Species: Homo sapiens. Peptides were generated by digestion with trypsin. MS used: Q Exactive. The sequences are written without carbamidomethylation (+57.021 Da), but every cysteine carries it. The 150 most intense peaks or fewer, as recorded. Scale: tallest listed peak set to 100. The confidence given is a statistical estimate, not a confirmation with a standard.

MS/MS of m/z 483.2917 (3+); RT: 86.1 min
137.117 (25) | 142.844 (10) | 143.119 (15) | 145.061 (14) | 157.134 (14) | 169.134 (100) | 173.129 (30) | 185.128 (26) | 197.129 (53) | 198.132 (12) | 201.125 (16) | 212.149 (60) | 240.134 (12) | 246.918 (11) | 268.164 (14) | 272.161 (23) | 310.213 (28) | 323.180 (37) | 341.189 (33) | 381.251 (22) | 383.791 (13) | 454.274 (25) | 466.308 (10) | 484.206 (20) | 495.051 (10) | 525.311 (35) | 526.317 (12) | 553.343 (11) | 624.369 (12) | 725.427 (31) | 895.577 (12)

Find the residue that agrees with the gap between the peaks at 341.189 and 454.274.
The difference is 113.085, which corresponds to leucine or isoleucine (L/I), residue mass 113.084.

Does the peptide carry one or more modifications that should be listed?
The answer is yes: a heavy SILAC label on K15.

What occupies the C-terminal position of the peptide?
Lysine, K.

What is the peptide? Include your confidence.
SGVPVLAVSLALEGK(+8.01) (0.99)

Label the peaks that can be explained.
137.117: y(1)-H2O | 145.061: b(2) | 212.149: y(2) | 272.161: internal SLA | 310.213: internal PVL | 323.180: y(3)-H2O | 341.189: y(3) | 381.251: internal PVLA | 454.274: y(4) | 525.311: y(5) | 526.317: y(5) isotope | 624.369: b(7) | 725.427: y(7)